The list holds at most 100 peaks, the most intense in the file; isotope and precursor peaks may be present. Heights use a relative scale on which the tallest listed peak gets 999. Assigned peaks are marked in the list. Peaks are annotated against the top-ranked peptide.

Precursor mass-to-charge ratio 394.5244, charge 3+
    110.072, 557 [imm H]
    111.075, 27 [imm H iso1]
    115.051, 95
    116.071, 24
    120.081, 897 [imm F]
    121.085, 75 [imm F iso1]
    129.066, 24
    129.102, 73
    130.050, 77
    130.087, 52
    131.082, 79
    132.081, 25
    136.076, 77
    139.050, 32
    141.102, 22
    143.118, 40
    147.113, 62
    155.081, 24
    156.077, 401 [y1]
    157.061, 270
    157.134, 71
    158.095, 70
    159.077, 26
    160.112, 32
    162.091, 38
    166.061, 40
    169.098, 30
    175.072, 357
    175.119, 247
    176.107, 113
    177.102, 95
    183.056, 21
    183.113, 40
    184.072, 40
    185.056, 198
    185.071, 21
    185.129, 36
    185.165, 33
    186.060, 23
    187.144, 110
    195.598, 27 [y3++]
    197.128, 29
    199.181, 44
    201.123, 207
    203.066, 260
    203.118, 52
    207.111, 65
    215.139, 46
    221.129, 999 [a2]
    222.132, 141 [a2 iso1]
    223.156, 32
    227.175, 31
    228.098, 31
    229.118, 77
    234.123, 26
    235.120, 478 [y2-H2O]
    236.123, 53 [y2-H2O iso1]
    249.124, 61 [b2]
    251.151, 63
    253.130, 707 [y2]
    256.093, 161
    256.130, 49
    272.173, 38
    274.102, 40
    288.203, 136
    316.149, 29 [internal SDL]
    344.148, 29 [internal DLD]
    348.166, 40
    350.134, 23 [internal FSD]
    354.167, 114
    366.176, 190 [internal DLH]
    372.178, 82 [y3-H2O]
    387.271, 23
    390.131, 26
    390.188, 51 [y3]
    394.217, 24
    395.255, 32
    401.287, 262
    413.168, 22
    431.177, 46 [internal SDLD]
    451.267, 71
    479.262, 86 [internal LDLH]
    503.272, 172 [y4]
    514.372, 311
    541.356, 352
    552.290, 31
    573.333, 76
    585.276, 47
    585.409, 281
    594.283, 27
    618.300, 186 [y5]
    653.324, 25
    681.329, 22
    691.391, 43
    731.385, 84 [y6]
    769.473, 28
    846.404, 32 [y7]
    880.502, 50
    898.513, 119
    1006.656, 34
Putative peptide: TFSDLDLHPH - confident
Mods: none | Formula: C53H76N14O17 | Calculated mass: 1180.5513 Da | Matched intensity: 47% | Termini: one end was not made by the enzyme

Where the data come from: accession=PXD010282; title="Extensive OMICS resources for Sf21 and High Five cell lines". The study covers Spodoptera frugiperda and Trichoplusia ni. Sample details: strain: Sf21; material: cells; extract: tryptic peptides, high pH reversed-phase prefractionated; method: MaxQuant Andromeda peak list, HCD FTMS. Peptides were produced with trypsin as the protease. Fragment m/z values are singly charged equivalents where a charge could be assigned, and as recorded otherwise.